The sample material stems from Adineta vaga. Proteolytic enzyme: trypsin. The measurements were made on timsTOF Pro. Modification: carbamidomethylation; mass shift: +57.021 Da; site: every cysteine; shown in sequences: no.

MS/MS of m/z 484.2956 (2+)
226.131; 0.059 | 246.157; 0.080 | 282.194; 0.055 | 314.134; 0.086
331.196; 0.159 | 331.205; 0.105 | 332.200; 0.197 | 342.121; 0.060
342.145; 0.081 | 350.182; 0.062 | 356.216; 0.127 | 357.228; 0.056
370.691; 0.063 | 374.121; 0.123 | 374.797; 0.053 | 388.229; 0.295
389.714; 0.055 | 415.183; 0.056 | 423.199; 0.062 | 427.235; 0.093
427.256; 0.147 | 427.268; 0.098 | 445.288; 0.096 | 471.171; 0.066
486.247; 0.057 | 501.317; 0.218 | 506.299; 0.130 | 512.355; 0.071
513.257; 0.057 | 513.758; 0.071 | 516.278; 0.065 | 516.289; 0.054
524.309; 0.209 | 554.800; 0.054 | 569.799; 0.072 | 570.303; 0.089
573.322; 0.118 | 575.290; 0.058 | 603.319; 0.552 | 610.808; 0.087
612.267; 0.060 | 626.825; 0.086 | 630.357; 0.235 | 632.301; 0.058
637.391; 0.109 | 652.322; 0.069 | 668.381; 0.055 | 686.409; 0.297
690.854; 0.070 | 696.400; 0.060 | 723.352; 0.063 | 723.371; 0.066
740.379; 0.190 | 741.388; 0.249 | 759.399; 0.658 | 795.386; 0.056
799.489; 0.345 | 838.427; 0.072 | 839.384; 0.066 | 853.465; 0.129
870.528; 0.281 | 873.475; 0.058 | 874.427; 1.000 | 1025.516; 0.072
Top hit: PAILEIPSK
Match confidence: very strong, 99%
Modified residues: none
Chemical formula: C45H78N10O13
Mass error: +1.7 ppm
Matched intensity: 22%
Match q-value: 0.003
Precursor neutral mass: 966.577 Da
Order not shown by the fragments: P7-K9
Marked peaks:
799.489 y7
686.409 y6
870.528 y8
524.309 b5
331.196 y3
427.256 y4-NH3
506.299 b5-H2O
356.216 internal-ILE
573.322 y5
637.391 b6